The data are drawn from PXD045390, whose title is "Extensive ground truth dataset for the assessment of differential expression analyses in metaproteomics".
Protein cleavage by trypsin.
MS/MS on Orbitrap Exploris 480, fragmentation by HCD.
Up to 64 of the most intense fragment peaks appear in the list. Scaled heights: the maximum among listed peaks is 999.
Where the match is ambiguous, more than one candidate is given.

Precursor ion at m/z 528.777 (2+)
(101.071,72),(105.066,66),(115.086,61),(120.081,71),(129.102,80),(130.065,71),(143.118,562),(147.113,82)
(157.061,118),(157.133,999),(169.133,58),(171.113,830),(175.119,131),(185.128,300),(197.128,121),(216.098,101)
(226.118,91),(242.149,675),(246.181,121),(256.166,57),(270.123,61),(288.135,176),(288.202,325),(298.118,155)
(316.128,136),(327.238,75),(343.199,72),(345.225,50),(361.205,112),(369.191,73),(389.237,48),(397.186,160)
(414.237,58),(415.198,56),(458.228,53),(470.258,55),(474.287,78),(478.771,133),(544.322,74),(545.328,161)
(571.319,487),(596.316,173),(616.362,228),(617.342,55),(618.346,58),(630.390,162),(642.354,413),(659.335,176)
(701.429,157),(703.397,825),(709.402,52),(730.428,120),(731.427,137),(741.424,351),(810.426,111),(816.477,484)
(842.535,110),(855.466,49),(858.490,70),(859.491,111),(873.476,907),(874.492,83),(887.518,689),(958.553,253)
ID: EWVAPADIR
Confidence: near certain, 99%
PTMs: none
Theoretical neutral mass: 1055.5400 Da
Matched intensity: 18%
Backbone bonds with an ion: 5 of 8
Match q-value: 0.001
Observed mass: 1055.539 Da
Order not shown by the fragments: E1-W2, P5-D7
Peak assignments: {"y1": 175.119, "y2": 288.202, "y5": 571.319, "y6": 642.354, "y7": 741.424, "b2": 316.128, "b3": 415.198, "b2-H2O": 298.118, "b3-H2O": 397.186, "a2": 288.135}
Probably mixed in: VAALSAAIDVK (2+, m/z 529.32): y1 147.113, b2 171.113, b3 242.149, y2 246.181, y3 361.205, y4 474.287, y5 545.328, y6 616.362, y7 703.397, y8 816.477, y9 887.518, y10 958.553